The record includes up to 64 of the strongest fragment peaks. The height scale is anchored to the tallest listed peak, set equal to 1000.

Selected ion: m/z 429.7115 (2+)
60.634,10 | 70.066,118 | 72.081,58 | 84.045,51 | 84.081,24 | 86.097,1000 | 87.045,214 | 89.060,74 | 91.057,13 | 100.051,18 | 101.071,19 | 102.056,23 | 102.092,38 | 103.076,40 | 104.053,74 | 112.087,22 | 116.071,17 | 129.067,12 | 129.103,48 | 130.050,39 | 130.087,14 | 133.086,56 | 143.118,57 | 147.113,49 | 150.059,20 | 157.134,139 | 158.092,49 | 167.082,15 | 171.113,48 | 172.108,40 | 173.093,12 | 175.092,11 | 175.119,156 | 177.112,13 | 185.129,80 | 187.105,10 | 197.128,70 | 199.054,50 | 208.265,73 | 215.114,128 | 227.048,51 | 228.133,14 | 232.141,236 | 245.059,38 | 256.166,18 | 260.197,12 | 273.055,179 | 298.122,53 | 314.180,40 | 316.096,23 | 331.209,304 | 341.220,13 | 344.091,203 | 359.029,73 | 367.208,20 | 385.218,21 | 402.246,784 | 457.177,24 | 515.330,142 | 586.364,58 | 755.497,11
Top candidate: C(pyrocam)EALAVGR - 0.75
Measured neutral mass: 857.408 Da
Matched peaks:
72.081,imm(V)
84.045,imm(E-H2O)
86.097,imm(L/I)
102.056,imm(E)
112.087,imm(R-NH3)
143.118,internal AV-CO
157.134,internal AL-CO
158.092,y1-NH3+
171.113,internal AV
175.119,y1+
185.129,internal AL
215.114,y2-NH3+
228.133,internal AVG
232.141,y2+
245.059,a2+
256.166,internal ALA
273.055,b2+
314.180,y3-NH3+
316.096,a3+
331.209,y3+
341.220,internal LAVG
344.091,b3+
385.218,y4-NH3+
402.246,y4+
457.177,b4+
515.330,y5+
586.364,y6+

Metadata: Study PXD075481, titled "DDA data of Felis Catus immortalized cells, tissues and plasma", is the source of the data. The sample was prepared from Felis catus. Conditions of this sample: material: brain tissue; health: healthy. Digestion of the proteins employed trypsin. Instrument: Q Exactive HF; fragmentation: HCD.